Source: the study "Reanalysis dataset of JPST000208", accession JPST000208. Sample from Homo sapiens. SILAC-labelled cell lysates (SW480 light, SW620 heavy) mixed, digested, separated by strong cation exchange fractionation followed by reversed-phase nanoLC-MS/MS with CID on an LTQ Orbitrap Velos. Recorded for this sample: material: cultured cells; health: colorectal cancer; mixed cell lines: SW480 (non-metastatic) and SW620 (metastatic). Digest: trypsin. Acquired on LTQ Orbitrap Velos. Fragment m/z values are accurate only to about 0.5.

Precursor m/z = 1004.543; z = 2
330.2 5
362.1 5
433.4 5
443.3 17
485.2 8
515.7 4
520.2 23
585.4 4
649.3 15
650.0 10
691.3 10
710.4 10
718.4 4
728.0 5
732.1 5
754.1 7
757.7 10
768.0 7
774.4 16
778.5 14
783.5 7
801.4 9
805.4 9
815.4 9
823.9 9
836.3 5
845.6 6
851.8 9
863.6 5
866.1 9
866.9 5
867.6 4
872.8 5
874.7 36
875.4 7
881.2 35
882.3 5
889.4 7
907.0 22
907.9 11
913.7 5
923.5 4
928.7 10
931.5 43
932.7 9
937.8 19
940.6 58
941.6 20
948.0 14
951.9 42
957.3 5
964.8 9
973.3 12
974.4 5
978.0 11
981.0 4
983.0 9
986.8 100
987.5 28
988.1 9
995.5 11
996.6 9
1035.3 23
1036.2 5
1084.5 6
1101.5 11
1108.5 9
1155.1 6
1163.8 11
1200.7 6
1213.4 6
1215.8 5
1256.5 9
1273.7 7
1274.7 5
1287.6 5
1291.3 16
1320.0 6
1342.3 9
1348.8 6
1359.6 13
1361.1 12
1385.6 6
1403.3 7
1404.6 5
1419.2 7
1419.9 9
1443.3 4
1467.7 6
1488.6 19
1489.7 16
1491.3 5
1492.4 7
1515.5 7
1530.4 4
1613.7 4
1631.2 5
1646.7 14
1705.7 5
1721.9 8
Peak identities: {"b3-H2O": 330.2, "y4": 362.1, "b4-H2O": 443.3, "y6": 520.2, "y7": 649.3, "y13++": 710.4, "y14++": 774.4, "b14++": 823.9, "y16++": 874.7, "b16++": 881.2, "y9": 907.0, "y9 13C": 907.9, "b17++": 931.5, "y17++": 948.0, "b8": 973.3, "b8 13C": 974.4, "prec-H2O++": 995.5, "y10": 1035.3, "y10 13C": 1036.2, "b9-NH3": 1084.5, "b9": 1101.5, "y12": 1291.3, "b11": 1359.6, "b12": 1488.6, "b12 13C": 1489.7, "b14": 1646.7}
Proposed sequence: LFSLKQQKKEEESAGGTK
Conf.: very high
Also possible: none
Elemental formula: C87H146N24O30
Calculated mass: 2007.0637 Da
Bond coverage: 12 of 17
Source protein: NEDD8-conjugating enzyme Ubc12 (UBE2M, P61081)
Protein positions: 4-21
Protein's organism: Homo sapiens